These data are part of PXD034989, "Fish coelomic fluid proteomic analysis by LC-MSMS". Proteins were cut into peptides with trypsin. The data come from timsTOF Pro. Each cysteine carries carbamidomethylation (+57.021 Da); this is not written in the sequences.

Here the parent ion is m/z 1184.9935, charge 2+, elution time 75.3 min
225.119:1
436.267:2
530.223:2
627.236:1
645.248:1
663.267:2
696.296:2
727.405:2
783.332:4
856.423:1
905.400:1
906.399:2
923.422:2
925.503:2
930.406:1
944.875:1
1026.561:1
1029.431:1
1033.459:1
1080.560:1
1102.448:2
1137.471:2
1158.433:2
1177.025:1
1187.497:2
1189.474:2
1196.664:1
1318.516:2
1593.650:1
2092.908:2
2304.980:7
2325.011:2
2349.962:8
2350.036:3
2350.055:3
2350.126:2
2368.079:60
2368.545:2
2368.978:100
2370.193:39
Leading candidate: EM(ox)GLTDLFQESGDFSGM(ox)TSER (good)
Formula: C97H149N25O40S2
Monoisotopic mass: 2367.9835 Da
Precursor mass error: -4.7 ppm
Bond coverage: 10 of 20
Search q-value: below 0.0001
Marked peaks:
530.22: b5-18
645.25: b6-18
663.27: b6
696.30: y6
783.33: y7
905.40: b8-18
923.42: b8
930.41: y8
1033.46: b9-18
1102.45: y10
1189.47: y11
1318.52: y12
1593.65: y14
2092.91: y19
2368.98: p